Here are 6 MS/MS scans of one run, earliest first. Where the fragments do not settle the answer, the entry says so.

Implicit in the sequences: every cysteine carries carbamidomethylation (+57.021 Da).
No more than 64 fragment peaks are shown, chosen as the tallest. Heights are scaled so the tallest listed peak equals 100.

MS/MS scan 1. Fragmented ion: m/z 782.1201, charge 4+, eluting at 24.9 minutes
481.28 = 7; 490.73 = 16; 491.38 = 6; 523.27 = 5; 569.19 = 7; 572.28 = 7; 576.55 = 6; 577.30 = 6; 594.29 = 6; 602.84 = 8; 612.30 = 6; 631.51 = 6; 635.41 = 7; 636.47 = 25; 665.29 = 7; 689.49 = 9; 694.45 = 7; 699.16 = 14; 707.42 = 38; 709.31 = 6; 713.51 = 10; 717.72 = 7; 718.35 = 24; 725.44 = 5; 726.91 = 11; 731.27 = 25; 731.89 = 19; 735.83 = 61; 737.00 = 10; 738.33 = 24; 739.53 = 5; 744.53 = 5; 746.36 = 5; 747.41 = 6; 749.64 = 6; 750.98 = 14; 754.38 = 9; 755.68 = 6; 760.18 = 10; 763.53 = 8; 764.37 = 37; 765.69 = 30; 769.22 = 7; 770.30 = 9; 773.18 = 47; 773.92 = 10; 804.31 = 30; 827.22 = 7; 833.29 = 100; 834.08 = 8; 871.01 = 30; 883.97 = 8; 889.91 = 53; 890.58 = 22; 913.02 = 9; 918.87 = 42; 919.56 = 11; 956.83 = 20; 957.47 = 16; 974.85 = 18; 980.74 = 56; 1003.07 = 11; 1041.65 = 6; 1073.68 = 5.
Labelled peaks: 572.28 [y4], 709.31 [y5], 490.73 [y8++], 765.69 [y21+++], 833.29 [y23+++], 871.01 [y24+++], 889.91 [y25+++], 918.87 [y26+++], 1073.68 [b22++], 612.30 [b7-NH3], 750.98 [b16-H2O++], 699.16 [y19+++ or b8-NH3], 804.31 [y22+++ or y14++], 980.74 [y28+++ or y8]
Match: SVANSGLSDSLTTSTPRPSN(+0.98)GDSPSHPYHR
Probability correct: 60%
Competing matches: SVAN(+0.98)SGLSDSLTTSTPRPSNGDSPSHPYHR, 20%; SVANSGLSDSLTTSTPRPSNGDSPSHPYHR with an M+1 precursor, 5%
Observed mass: 3124.451 Da

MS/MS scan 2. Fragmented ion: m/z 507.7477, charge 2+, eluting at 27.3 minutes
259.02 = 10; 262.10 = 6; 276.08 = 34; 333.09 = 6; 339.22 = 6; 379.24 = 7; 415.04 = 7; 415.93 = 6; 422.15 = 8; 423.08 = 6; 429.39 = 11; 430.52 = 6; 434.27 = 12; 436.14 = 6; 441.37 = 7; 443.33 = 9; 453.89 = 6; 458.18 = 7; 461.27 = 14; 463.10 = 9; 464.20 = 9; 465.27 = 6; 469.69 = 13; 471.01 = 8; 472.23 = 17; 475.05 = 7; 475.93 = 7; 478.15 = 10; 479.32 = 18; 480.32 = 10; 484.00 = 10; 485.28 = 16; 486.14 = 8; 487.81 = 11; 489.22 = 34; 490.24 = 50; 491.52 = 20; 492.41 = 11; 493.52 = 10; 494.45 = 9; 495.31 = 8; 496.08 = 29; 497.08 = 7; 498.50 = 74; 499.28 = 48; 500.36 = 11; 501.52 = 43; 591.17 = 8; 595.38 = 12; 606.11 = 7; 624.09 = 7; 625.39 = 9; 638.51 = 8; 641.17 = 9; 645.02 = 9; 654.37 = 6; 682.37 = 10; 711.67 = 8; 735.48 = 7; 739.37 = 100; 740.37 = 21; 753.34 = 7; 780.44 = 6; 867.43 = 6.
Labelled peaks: 262.10 [y2], 496.08 [y4], 595.38 [y5], 682.37 [y6], 739.37 [y7], 867.43 [y8], 434.27 [y8++], 276.08 [b2], 333.09 [b3], 606.11 [b6], 753.34 [b7], 259.02 [b2-NH3], 735.48 [b7-H2O], 498.50 [parent-H2O++], 497.08 [y4 isotope], 740.37 [y7 isotope]
Match: FQGSVSFKD
Probability correct: 99%
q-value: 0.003; Observed mass: 1013.481 Da; Specificity: one end was not made by the enzyme; Residues whose order the peaks leave open: K8-D9

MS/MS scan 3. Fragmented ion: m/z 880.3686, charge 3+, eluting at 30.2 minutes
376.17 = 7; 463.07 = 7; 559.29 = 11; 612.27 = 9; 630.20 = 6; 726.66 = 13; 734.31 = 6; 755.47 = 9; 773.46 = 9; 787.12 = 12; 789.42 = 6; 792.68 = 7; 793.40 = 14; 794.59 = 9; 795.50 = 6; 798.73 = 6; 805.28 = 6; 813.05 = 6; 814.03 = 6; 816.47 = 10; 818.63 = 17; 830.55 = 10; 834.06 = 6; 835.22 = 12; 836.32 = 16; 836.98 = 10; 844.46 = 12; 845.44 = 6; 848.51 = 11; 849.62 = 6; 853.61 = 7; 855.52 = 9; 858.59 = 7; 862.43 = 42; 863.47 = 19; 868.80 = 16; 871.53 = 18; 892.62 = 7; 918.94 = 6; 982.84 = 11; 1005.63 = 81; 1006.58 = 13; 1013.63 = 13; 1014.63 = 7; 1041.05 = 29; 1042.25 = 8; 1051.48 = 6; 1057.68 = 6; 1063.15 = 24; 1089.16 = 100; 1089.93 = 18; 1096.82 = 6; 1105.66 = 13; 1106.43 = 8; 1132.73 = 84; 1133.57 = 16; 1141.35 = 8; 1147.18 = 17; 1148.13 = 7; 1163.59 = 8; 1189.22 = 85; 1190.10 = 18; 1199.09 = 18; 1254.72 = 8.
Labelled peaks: 559.29 [y6], 918.94 [y19++], 982.84 [y20++], 1089.16 [y22++], 1132.73 [y23++], 755.47 [y23+++], 1189.22 [y24++], 836.98 [y25+++], 376.17 [b3], 463.07 [b4], 871.53 [b17++], 855.52 [b25+++], 862.43 [b17-H2O++], 726.66 [y22+++ or b21+++], 836.32 [b16++ or b24+++]
Match: MMLSPDQAADSDHPSSAHSDPESLGG
Probability correct: 90%
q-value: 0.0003; Observed mass: 2638.084 Da; Specificity: one end was not made by the enzyme; Residues whose order the peaks leave open: P5-D6, A8-A17, H18-D20, P21-G25

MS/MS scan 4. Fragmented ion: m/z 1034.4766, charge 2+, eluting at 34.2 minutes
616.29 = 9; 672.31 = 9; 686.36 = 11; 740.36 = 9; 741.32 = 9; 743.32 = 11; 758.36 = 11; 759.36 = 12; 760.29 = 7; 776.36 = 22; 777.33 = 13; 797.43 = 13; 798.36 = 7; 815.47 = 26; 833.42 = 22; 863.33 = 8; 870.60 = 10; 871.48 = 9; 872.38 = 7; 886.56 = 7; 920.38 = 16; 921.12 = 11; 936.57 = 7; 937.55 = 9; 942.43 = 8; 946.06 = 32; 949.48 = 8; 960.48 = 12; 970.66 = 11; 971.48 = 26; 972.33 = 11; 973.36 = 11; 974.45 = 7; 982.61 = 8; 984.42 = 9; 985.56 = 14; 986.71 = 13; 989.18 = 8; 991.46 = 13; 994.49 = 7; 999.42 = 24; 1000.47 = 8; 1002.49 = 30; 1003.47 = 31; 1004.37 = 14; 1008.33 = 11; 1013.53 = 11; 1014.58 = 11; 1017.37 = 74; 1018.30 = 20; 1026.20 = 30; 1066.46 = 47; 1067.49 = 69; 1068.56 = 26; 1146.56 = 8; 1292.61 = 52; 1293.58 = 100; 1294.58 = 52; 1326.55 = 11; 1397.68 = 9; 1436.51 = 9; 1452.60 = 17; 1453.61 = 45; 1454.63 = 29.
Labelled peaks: 672.31 [y6], 743.32 [y7], 872.38 [y8], 1066.46 [y10], 1292.61 [y12], 1452.60 [y13], 870.60 [y16++], 616.29 [b6], 776.36 [b7], 1002.49 [b9], 1453.61 [b14], 758.36 [b7-H2O], 759.36 [b7-NH3], 984.42 [b9-H2O], 760.29 [b7-NH3 isotope], 777.33 [b7 isotope], 1454.63 [b14 isotope]
Match: TQVSSLCPEPPEAGVSHLC
Probability correct: 99%
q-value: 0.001; Observed mass: 2066.939 Da; Specificity: one end was not made by the enzyme; Residues whose order the peaks leave open: T1-V3, S4-L6, P8-E9, V15-C19

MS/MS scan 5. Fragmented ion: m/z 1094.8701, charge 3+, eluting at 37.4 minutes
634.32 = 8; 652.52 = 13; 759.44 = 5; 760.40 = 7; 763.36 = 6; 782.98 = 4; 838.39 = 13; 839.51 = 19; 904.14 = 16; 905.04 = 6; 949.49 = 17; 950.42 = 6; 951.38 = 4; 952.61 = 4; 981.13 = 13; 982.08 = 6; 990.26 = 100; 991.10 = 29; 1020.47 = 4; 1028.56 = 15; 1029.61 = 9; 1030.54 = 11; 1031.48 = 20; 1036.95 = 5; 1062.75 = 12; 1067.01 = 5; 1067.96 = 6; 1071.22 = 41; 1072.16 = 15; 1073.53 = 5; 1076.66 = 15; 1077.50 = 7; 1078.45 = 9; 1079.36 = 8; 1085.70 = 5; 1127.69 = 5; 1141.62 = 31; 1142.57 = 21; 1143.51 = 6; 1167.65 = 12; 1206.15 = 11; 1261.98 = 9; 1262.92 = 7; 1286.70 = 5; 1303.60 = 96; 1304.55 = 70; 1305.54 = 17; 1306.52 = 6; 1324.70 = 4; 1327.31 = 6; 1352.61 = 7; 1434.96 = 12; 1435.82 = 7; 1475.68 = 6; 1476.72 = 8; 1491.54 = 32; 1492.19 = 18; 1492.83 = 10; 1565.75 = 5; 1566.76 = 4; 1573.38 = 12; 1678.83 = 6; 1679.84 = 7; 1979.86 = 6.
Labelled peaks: 634.32 [y6], 763.36 [y7], 949.49 [y9], 1078.45 [y10], 1303.60 [y13], 652.52 [y13++], 1475.68 [y15], 1071.22 [y21++], 1127.69 [y22++], 1261.98 [y24++], 1434.96 [y27++], 1491.54 [y28++], 759.44 [b6], 1028.56 [b8], 1141.62 [b9], 782.98 [b13++], 839.51 [b14++], 904.14 [b15++], 990.26 [b17++], 1067.01 [b19++], 1324.70 [b24++], 1286.70 [y13-NH3], 981.13 [b17-H2O++], 950.42 [y9 isotope], 1029.61 [b8 isotope], 1079.36 [y10 isotope], 1142.57 [b9 isotope], 1304.55 [y13 isotope]
Match: HYLSEELRLPPQTLEGDPGAEGEEGTTTVR with an M+1 precursor
Probability correct: 90%
Observed mass: 3281.588 Da (M+1 peak); Residues whose order the peaks leave open: H1-Y2, S4-E6, L7-R8, P10-T13, G16-D17, P18-G19, G22-E23, G25-R30

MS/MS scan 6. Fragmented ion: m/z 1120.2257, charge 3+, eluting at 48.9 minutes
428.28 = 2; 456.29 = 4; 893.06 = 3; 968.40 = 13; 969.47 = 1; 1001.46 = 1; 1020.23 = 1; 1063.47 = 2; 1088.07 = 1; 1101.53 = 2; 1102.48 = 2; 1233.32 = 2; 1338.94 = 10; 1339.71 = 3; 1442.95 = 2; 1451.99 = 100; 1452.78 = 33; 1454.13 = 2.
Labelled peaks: 1338.94 [y23++], 893.06 [y23+++], 1451.99 [y25++], 968.40 [y25+++], 456.29 [b5], 1102.48 [b11-NH3]
Match: VAEGVPEPNPELQFICADCGVSFPQLSRLK with an M+1 precursor
Probability correct: 60%
Observed mass: 3357.655 Da (M+1 peak)

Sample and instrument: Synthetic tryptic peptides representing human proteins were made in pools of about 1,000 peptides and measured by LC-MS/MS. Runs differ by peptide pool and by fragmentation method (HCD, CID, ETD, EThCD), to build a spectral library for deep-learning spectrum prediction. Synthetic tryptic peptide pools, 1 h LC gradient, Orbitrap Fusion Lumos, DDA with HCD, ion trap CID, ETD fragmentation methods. Sample conditions: run type: standard; material: synthetic tryptic peptide pool. Frag. method: CID. Expect fragment mass errors of up to 0.5 m/z. The sample consists of synthetic peptides.